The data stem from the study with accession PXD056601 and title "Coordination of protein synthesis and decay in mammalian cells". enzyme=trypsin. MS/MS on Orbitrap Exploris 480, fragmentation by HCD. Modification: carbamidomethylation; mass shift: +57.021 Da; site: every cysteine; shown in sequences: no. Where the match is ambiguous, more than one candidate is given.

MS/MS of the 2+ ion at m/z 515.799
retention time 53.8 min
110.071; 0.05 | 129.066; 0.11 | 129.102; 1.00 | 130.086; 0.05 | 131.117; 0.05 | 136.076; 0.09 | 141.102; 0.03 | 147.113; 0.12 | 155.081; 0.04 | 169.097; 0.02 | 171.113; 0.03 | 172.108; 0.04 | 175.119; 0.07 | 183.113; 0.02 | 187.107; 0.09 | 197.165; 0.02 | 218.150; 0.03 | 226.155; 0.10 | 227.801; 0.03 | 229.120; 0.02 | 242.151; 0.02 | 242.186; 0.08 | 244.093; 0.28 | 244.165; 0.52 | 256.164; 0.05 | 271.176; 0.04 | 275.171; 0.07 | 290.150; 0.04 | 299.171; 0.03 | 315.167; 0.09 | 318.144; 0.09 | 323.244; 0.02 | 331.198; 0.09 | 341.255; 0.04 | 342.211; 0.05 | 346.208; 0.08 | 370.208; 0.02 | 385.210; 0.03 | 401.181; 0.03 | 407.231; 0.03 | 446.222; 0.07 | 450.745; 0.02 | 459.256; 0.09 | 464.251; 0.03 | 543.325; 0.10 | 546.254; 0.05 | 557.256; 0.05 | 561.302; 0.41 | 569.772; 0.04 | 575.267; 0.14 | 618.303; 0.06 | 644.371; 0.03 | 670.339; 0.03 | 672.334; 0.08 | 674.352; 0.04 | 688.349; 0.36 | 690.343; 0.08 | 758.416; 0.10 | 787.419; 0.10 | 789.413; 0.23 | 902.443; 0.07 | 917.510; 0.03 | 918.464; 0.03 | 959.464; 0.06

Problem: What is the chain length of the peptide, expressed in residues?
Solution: Length: 9 residues.

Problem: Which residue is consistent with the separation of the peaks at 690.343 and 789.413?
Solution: Measured gap 99.070 versus residue mass 99.068: a match to valine (V).

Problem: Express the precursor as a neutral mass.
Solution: 1029.583 Da, calculated as (m/z − 1.00728) × 2.

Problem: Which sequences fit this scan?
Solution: LKVEPGYPK - almost certain

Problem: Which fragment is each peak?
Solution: y1 (147.113); y2 (244.165); y3 (407.231); y4 (464.251); y5 (561.302); y6 (690.343); y7 (789.413); y8 (917.510); y8^2 (459.256); b2 (242.186); b3 (341.255); y1-18 (129.102); y1-17 (130.086); y2-18 (226.155); y6-18 (672.334); y8-17^2 (450.745); b3-18 (323.244); b5-18^2 (275.171); b7-18^2 (385.210); PGY internal (318.144); imm. Y (136.076)
Apparently also in the isolation window: AGDVLEDSPK [z=2] - b2 (129.066); b3 (244.093); y3 (331.198); y4 (446.222); y5 (575.267); y6 (688.349); y7 (787.419); y8 (902.443); y9 (959.464)